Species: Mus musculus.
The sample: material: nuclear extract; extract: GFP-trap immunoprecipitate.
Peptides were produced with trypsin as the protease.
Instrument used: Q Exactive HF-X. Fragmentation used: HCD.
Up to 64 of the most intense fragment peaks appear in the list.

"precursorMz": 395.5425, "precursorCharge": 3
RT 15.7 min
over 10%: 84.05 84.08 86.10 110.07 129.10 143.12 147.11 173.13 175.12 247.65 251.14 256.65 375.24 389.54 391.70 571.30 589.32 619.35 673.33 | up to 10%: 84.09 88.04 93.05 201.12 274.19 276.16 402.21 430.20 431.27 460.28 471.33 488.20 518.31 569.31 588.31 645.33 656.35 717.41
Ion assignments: {"y1 +R": 175.12, "y2 +V": 274.19, "y3 +T": 375.24, "y4^2+ +H": 256.65, "y5 +G": 569.31, "y6 +S": 656.35, "b4": 430.20, "b7 +VSG": 673.33, "y4-H2O^2+": 247.65, "y5-H2O^2+": 276.16, "a4": 402.21, "a7": 645.33, "precursor-H2O^3+": 389.54, "E-H2O immonium": 84.05, "H immonium": 110.07}
Suggested sequence: SGREVSGHTVR (almost certain, 99%)
Modifications: none
Elemental formula: C47H81N19O17
Error: -0.1 ppm
Matched intensity: 41%
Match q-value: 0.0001
Organism: Mus musculus
Order not fixed by the main ion series: S1-E4